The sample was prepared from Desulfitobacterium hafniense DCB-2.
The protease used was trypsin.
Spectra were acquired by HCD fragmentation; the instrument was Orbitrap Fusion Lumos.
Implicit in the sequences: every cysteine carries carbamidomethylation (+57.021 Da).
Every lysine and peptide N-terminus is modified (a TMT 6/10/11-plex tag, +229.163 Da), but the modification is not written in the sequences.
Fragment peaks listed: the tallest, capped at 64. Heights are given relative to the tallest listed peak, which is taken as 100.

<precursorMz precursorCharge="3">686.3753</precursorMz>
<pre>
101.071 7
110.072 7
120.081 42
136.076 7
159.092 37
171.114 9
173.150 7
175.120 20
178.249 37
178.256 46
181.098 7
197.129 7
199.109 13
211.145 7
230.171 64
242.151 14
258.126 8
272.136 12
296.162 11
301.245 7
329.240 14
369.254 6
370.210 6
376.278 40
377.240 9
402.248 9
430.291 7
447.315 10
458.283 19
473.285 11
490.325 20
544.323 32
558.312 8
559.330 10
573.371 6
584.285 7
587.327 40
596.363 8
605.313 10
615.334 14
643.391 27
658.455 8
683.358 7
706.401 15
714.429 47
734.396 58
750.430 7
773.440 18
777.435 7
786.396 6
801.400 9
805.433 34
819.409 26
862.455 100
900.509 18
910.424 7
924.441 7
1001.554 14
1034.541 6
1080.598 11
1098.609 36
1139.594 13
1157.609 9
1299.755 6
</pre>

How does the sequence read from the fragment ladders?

With a charge of 3+, the precursor at m/z 686.3753 amounts to 2056.104 Da as a neutral molecule.

y fragments, read from the C-terminus, starting with one water and one proton (19.018):
y1 175.120: +156.102 = R
y3 402.248: +227.128 = tentatively A + R, or L/I + N, or Q + V, order unknown
y4 473.285: +71.037 = A
y5 544.323: +71.038 = A
y6 643.391: +99.068 = V
y7 714.429: +71.038 = A
y8 900.509: +186.080 = W
y9 1001.554: +101.045 = T
y10 1098.609: +97.055 = P
Difference between MH+ and the last y ion: 958.50 = an unresolved gap

b series, N-terminal residue first, counted from a proton (1.007):
b1 329.240: +328.233 = V with the terminal +229.16
b2 458.283: +129.043 = E
b3 587.327: +129.044 = E
b4 734.396: +147.069 = F
b5 805.433: +71.037 = A
b6 862.455: +57.022 = G
b? 1157.609: +295.154 = an unresolved gap

From b 862.455, y 1098.609 and the neutral mass: 97.05 = P

So far the sequence reads VEEFAGPPTWAVAA[227.128]R, with masses in place of the unread parts.

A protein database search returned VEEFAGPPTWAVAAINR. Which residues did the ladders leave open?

227.128 = IN (calculated 227.127)
The peptide's calculated mass is 2056.094 Da.

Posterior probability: 99%
Peak assignments: 862.455 (b6), 230.171 (intact tag), 734.396 (b4), 714.429 (y7), 120.081 (imm. F), 587.327 (b3), 159.092 (imm. W), 1098.609 (y10), 805.433 (b5), 544.323 (y5), 643.391 (y6), 175.120 (y1), 458.283 (b2), 900.509 (y8), 706.401 (a4), 329.240 (b1), 1001.554 (y9), 242.151 (AVA internal), 1139.594 (b9-H2O), 199.109 (PT internal), 272.136 (y2-NH3), 1080.598 (y10-H2O), 296.162 (PPT internal), 473.285 (y4), 559.330 (a3), 1157.609 (b9), 402.248 (y3), 171.114 (AV internal), 258.126 (WA internal), 777.435 (a5), 181.098 (PT-H2O internal), 430.291 (a2), 301.245 (a1), 370.210 (AAIN internal)